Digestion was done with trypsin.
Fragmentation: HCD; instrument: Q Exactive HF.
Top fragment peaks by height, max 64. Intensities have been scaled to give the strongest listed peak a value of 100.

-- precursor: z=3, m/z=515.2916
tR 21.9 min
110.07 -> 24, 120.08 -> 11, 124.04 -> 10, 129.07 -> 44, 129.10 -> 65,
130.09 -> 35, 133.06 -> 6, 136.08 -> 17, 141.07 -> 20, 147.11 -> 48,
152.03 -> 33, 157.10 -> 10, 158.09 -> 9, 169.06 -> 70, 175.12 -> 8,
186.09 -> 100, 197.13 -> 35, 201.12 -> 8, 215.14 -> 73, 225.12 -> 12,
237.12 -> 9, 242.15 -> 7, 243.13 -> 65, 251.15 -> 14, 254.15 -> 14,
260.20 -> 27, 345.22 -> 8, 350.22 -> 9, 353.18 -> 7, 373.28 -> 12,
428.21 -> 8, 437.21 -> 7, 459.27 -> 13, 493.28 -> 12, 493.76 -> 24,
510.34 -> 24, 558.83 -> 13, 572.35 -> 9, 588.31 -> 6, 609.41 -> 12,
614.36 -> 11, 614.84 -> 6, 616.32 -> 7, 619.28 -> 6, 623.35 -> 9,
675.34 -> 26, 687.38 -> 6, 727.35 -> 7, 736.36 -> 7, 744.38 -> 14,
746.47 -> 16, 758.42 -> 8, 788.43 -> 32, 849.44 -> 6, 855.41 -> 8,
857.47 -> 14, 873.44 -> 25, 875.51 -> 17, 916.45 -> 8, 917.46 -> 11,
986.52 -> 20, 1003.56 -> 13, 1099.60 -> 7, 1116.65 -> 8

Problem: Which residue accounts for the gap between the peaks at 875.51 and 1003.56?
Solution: The distance between the peaks is 128.05, which fits the residue mass of glutamine (Q), 128.06.

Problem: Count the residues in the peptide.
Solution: It contains 13 residues.

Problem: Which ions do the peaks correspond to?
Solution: y1 +K (147.11), y2 +I (260.20), y3 +L (373.28), y4 +H (510.34), y5 +V (609.41), y6 +H (746.47), y7 +E (875.51), y8 +Q (1003.56), y9 +I (1116.65), y9 2+ (558.83), y10 2+ +E (623.35), b2 +GQ (186.09), y1-H2O (129.10), y1-NH3 (130.09), y8-H2O 2+ (493.28), b2-NH3 (169.06), a2 (158.09), internal IE-CO (215.14), internal IE-H2O (225.12), internal QI (242.15), internal IE (243.13), internal HL (251.15), internal VHL (350.22), imm(H) (110.07)

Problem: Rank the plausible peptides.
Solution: GQIEIQEHVHLIK
ID confidence: secure, 99%

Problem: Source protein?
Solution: 60S acidic ribosomal protein P0 (PF3D7_1130200, Q8II61), residues 150 to 162.